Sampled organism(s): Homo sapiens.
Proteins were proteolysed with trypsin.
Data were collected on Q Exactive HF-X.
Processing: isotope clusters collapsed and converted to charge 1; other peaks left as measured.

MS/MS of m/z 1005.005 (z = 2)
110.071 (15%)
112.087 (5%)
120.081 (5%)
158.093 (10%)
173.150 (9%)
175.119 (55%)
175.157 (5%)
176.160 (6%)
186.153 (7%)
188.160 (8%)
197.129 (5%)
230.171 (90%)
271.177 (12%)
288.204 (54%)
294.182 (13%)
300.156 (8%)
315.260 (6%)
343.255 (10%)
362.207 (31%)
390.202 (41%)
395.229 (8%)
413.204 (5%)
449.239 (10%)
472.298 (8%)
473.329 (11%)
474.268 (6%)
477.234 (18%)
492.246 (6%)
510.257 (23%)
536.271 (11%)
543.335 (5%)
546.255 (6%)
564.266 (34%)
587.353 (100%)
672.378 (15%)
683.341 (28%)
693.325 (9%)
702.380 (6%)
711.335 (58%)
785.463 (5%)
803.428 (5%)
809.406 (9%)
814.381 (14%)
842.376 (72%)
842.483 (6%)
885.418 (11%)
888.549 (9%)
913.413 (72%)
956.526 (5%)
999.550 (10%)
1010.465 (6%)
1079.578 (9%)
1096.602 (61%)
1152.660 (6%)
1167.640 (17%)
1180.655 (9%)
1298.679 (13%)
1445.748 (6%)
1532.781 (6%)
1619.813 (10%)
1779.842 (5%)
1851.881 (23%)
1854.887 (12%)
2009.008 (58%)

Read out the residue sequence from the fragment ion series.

Precursor m/z 1005.005, charge 2+, neutral mass 2007.995 Da.

From the C-terminus, the y series, with water plus one proton (19.018) as its origin:
y1 175.119: +156.101 = R
y2 288.204: +113.085 = L/I
y? 474.268: +186.064 = a gap (could be W, or A + D, or E + G, in either order)
y? 587.353: +113.085 = L/I
y? 702.380: +115.027 = D
y? 803.428: +101.048 = T
y? 999.550: +196.122 = a gap (could be P + V, in either order)
y? 1096.602: +97.052 = P
y? 1167.640: +71.038 = A
y? 1298.679: +131.039 = M
y? 1445.748: +147.069 = F
y? 1532.781: +87.033 = S
y? 1619.813: +87.032 = S
Subtracting the last y ion from MH+: 389.19 = C(+57.02) with the terminal +229.16

The b ladder begins at 1.007 (a proton) and is read from the N-terminus:
b1 390.202: +389.195 = C(+57.02) with the terminal +229.16
b2 477.234: +87.032 = S
b3 564.266: +87.032 = S
b4 711.335: +147.069 = F
b5 842.376: +131.041 = M
b6 913.413: +71.037 = A
b7 1010.465: +97.052 = P

These singly charged ions give only part of the sequence: (tmt)-C(cam)SSFMAP[gap 196.122]TDL[gap 186.064]LR. Read L as L or I.

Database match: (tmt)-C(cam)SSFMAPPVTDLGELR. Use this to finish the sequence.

PV weighs 196.121, for the gap of 196.122.
GE weighs 186.064, for the gap of 186.064.
Peptide mass: 2007.996 Da (calculated).

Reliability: firm, 99%
Peak annotations:
175.119  y1 +R
288.204  y2 +L
474.268  y4 +GE
587.353  y5 +L
702.380  y6 +D
803.428  y7 +T
999.550  y9 +PV
1096.602  y10 +P
1167.640  y11 +A
1298.679  y12 +M
1445.748  y13 +F
1532.781  y14 +S
1619.813  y15 +S
390.202  b1 +(tmt)-C(cam)
477.234  b2 +S
564.266  b3 +S
711.335  b4 +F
842.376  b5 +M
913.413  b6 +A
1010.465  b7 +P
158.093  y1-NH3
271.177  y2-NH3
1079.578  y10-NH3
546.255  b3-H2O
693.325  b4-H2O
362.207  a1
449.239  a2
536.271  a3
683.341  a4
814.381  a5
885.418  a6
2009.008  precursor
197.129  int(PV)
294.182  int(PPV)
300.156  int(LGE)
395.229  int(PPVT)
413.204  int(PVTD)
510.257  int(PPVTD)
112.087  immonium R-NH3
120.081  immonium F
230.171  cleaved tag